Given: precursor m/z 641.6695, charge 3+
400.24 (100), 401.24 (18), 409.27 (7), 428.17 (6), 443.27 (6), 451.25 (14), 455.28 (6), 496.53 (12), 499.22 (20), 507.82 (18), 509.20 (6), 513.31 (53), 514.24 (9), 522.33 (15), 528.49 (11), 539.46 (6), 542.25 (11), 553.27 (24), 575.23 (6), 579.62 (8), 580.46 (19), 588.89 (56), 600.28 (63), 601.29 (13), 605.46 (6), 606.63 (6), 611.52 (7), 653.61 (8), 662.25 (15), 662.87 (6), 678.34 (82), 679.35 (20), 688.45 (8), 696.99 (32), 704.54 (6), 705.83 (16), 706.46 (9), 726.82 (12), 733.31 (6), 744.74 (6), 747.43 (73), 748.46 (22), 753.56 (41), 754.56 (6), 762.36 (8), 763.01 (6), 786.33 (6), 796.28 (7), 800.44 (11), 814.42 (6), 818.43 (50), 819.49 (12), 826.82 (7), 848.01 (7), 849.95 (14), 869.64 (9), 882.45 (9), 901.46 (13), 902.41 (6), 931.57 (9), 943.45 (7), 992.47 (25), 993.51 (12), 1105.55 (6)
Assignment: (cam)-THPSVVPGC(cam)IAFSLPQR (0.45); or TH(cam)PSVVPGC(cam)IAFSLPQR (0.15)
The site of the modification is ambiguous.
Observed mass: 1921.987 Da
Annotation for the leading candidate:
400.24 → y3
401.24 → y3 iso1
513.31 → y4
514.24 → y4 iso1
553.27 → b10^2
588.89 → b11^2
600.28 → y5
601.29 → y5 iso1
662.25 → b12^2
678.34 → b6
679.35 → b6 iso1
696.99 → b13-H2O^2
705.83 → b13^2
747.43 → y6
748.46 → y6 iso1
753.56 → b14-H2O^2
762.36 → b14^2
800.44 → y7-H2O
818.43 → y7
819.49 → y7 iso1
931.57 → y8
992.47 → b9
993.51 → b9 iso1
1105.55 → b10

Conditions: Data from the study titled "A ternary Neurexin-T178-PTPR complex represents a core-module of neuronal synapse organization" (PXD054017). The study covers Mus musculus and Rattus norvegicus. The sample: material: brain membrane fraction; treatment: affinity purification with anti-NRX1A; method: Orbitrap Elite, CID top10. Cleaved with trypsin. Fragments were measured at unit resolution, so match them within 0.5 m/z.